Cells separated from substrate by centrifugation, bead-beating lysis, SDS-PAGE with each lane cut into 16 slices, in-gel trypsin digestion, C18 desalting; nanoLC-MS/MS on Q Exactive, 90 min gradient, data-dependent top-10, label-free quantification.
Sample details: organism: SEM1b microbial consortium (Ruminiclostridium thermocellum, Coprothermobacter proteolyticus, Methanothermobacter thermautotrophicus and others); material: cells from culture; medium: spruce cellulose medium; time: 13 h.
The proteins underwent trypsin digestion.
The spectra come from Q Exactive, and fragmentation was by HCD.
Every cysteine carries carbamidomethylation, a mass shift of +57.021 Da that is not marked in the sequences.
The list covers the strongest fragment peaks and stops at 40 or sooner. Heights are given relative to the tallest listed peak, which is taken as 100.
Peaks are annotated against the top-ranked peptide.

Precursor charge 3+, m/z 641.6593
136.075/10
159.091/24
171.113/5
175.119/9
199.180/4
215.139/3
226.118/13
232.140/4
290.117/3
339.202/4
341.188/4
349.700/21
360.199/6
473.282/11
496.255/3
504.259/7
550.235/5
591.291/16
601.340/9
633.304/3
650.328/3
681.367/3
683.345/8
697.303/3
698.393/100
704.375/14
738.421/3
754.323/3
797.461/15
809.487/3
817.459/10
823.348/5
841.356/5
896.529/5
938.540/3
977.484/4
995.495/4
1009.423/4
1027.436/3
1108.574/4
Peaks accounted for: 175.12 (y1 +R), 232.14 (y2 +G), 360.20 (y3 +Q), 473.28 (y4 +I), 601.34 (y5 +Q), 698.39 (y6 +P), 349.70 (y6^2), 797.46 (y7 +V), 896.53 (y8 +V), 290.12 (b3 +AAM(ox)), 550.24 (b5 +M(ox)L), 697.30 (b6 +F), 754.32 (b7 +G), 841.36 (b8 +S), 1027.44 (b9 +W), 681.37 (y6-17), 341.19 (y6-17^2), 226.12 (b3-64), 633.30 (b6-64), 823.35 (b8-18), 1009.42 (b9-18), 339.20 (int PQI), 159.09 (immonium W)
Putative peptide: AAM(ox)M(ox)LFGSWVVPQIQGR (99%)
Modified residues: oxidation on M3 and oxidation on M4
Chemical formula: C86H135N23O23S2
Matched intensity: 71%
Bond coverage: 13 of 16
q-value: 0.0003
Probably co-isolated: KYGFPGPFTILISPTMR (3+), giving 496.26 (b4), 504.26 (y4), 591.29 (y5), 650.33 (b6), 704.38 (y6), 817.46 (y7), 995.50 (b9), 1108.57 (b10)